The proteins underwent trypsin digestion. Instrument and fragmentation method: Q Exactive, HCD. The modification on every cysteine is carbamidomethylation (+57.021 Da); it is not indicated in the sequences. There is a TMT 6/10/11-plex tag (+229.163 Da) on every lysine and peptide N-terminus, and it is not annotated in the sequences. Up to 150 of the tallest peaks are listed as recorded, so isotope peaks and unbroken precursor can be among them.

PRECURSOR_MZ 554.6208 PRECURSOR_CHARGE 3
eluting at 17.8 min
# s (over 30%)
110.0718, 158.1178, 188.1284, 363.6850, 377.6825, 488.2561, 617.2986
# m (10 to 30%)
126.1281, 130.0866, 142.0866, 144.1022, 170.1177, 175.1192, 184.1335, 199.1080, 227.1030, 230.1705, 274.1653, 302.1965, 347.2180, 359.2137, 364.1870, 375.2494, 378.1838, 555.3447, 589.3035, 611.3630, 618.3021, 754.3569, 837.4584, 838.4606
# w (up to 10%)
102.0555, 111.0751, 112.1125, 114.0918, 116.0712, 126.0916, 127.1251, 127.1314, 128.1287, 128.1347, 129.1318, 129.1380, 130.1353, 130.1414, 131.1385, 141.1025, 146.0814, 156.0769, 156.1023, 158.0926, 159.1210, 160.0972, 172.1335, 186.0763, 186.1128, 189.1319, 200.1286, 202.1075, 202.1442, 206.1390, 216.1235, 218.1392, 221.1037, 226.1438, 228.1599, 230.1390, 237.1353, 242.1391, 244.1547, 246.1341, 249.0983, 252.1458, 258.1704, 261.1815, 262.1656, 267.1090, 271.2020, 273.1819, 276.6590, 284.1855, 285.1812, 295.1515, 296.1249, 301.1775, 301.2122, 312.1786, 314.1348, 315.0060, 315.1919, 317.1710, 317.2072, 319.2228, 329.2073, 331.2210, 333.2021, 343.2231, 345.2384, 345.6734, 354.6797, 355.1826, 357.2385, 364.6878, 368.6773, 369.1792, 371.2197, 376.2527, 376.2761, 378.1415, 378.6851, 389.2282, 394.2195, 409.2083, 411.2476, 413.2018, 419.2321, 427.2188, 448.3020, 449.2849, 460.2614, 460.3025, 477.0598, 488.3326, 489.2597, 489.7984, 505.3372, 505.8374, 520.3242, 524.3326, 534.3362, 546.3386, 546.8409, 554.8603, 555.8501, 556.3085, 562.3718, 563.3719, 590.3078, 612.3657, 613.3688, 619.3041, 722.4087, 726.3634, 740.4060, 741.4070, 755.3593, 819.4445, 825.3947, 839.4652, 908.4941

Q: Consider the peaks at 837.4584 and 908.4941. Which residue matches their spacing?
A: That is a gap of 71.0357, so it matches alanine (A) (residue mass 71.0371).

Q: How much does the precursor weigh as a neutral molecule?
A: From (m/z − 1.00728) × 3 we get 1660.841 Da.

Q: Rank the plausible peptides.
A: EEEHAPESIVHR (99%)

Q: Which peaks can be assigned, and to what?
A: {"102.0555": "imm E", "110.0718": "imm H", "111.0751": "imm H isotope", "126.1281": "reporter", "127.1251": "reporter", "127.1314": "reporter", "128.1287": "reporter", "128.1347": "reporter", "129.1318": "reporter", "129.1380": "reporter", "130.1353": "reporter", "130.1414": "reporter", "131.1385": "reporter", "158.0926": "y(1)-NH3", "175.1192": "y(1)", "199.1080": "int PE-CO", "227.1030": "int PE", "230.1705": "whole tag", "237.1353": "int VH", "249.0983": "int EH-H2O", "267.1090": "int EH", "295.1515": "y(2)-NH3", "296.1249": "int PES-H2O", "312.1786": "y(2)", "314.1348": "int PES", "331.2210": "a(1)", "359.2137": "b(1)", "368.6773": "b(4)-H2O^2", "369.1792": "b(4)-H2O^2 isotope", "377.6825": "b(4)^2", "378.1838": "b(4)^2 isotope", "378.6851": "b(4)^2 2nd isotope", "394.2195": "y(3)-NH3", "411.2476": "y(3)", "413.2018": "b(5)^2", "419.2321": "y(7)^2", "427.2188": "int PESI", "460.2614": "a(2)", "488.2561": "b(2)", "489.2597": "b(2) isotope", "524.3326": "y(4)", "589.3035": "a(3)", "590.3078": "a(3) isotope", "611.3630": "y(5)", "612.3657": "y(5) isotope", "613.3688": "y(5) 2nd isotope", "617.2986": "b(3)", "618.3021": "b(3) isotope", "619.3041": "b(3) 2nd isotope", "726.3634": "a(4)", "740.4060": "y(6)", "741.4070": "y(6) isotope", "754.3569": "b(4)", "755.3593": "b(4) isotope", "819.4445": "y(7)-H2O", "825.3947": "b(5)", "837.4584": "y(7)", "838.4606": "y(7) isotope", "839.4652": "y(7) 2nd isotope", "908.4941": "y(8)"}